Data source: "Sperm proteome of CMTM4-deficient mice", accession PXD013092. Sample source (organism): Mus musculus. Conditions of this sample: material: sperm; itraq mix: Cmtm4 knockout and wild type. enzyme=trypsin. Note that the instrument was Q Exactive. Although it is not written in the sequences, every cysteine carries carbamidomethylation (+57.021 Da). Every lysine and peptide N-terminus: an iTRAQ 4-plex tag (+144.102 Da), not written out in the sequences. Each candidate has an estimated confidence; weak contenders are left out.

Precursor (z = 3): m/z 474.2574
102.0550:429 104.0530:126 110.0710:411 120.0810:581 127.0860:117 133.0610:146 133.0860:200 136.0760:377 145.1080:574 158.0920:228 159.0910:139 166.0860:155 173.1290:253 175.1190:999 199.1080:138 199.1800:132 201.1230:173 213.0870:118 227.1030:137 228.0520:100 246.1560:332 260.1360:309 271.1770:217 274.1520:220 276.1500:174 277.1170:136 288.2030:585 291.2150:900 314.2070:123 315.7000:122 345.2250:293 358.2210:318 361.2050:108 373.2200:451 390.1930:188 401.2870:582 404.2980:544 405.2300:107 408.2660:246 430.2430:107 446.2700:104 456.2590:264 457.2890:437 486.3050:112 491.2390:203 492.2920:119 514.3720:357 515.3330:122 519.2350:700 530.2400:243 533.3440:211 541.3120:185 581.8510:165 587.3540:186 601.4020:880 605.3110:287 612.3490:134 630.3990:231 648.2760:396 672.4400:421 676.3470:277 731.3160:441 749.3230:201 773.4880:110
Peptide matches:
#1 MNEETASLLLR | almost certain, 99%
Modifications: only the fixed ones | Formula: C57[13C]3H105N16[15N]O20S | Precursor error: -0.7 ppm | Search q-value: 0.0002 | Measured neutral mass: 1419.750 Da | Residues the ladder does not order: none
Fragment ions: [(175.1190, "y(1)"), (288.2030, "y(2)"), (401.2870, "y(3)"), (514.3720, "y(4)"), (601.4020, "y(5)"), (672.4400, "y(6)"), (773.4880, "y(7)"), (276.1500, "b(1)"), (390.1930, "b(2)"), (519.2350, "b(3)"), (648.2760, "b(4)"), (749.3230, "b(5)"), (158.0920, "y(1)-NH3"), (271.1770, "y(2)-NH3"), (731.3160, "b(5)-H2O"), (491.2390, "a(3)"), (314.2070, "int(SLL)"), (102.0550, "Imm-E"), (104.0530, "Imm-M"), (145.1080, "intact tag")]